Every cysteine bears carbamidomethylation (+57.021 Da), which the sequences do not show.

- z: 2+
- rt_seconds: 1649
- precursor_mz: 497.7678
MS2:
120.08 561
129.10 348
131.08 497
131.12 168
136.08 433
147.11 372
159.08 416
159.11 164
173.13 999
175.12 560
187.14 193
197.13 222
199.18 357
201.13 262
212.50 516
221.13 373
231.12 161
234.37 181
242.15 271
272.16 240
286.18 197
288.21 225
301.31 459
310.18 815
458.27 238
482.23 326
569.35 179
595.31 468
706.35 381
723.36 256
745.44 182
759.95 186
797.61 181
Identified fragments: y1-H2O+ at 129.10, a2+ at 131.08, Imm-Y at 136.08, y1+ at 147.11, b2+ at 159.08, b3+ at 272.16, y2+ at 310.18, y4+ at 482.23, y5+ at 595.31, y6-NH3+ at 706.35, y6+ at 723.36
Possible sequences:
* SAIQLGN(+0.98)YK | secure, 98%
Modifications: deamidation on N7
Calculated mass: 993.5131 Da
Explained intensity: 40%
Backbone bonds with an ion: 6 of 8
Source protein: Decorin (DCN, P07585)
Observed mass: 993.521 Da
Order taken from the database: S1-A2, G6-N7

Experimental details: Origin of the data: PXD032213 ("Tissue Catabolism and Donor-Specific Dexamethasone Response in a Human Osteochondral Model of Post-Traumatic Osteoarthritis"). Source species: Homo sapiens. Protein digestion was performed with trypsin. Mass spectrometer: Q Exactive HF-X. Fragmentation method: HCD.